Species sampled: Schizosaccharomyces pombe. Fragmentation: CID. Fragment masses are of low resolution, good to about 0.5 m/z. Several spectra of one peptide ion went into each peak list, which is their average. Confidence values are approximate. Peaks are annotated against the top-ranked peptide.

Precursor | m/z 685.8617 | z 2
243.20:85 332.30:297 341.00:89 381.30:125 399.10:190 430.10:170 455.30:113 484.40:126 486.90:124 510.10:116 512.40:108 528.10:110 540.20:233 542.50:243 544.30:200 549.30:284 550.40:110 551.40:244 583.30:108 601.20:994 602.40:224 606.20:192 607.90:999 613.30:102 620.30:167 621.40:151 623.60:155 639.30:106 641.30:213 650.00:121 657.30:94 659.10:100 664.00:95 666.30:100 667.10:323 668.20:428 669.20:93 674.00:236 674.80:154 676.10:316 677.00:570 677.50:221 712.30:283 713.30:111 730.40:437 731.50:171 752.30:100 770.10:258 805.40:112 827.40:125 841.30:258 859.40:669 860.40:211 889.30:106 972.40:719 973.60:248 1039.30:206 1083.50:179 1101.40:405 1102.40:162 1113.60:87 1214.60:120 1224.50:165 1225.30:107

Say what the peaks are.
y3 +GKK 332.30
y5 +PD 544.30
y6 +G 601.20
y7 +E 730.40
y8 +E 859.40
y9 +L 972.40
y9(2+) 486.90
y10 +E 1101.40
y10(2+) 551.40
y11 +I 1214.60
y11(2+) 607.90
y12(2+) +V 657.30
b4 399.10
b5 +L 512.40
b6 +E 641.30
b8 +EG 827.40
b10 +PD 1039.30
b12 +GK 1224.50
y7-18 712.30
y8-18 841.30
b7-18 752.30
y4-17 or y8(2+) 430.10
prec-18(2+) 677.00
y7-18 iso1 713.30
y7 iso1 731.50
y8 iso1 860.40
y9 iso1 973.60
y10 iso1 1102.40
b12 iso1 1225.30

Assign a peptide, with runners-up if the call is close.
GVIELEEGPDGKK (near certain)

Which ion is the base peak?
The peak at m/z 607.90 is the ion y11(2+), which here means the last 11 residues (IELEEGPDGKK), charge 2+.

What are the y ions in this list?
y3, y5, y6, y7, y8, y9, y10, y11 and y12.

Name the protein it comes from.
DNA-directed RNA polymerases I and III subunit RPAC1 (rpc40, O94616), residues 261 to 273.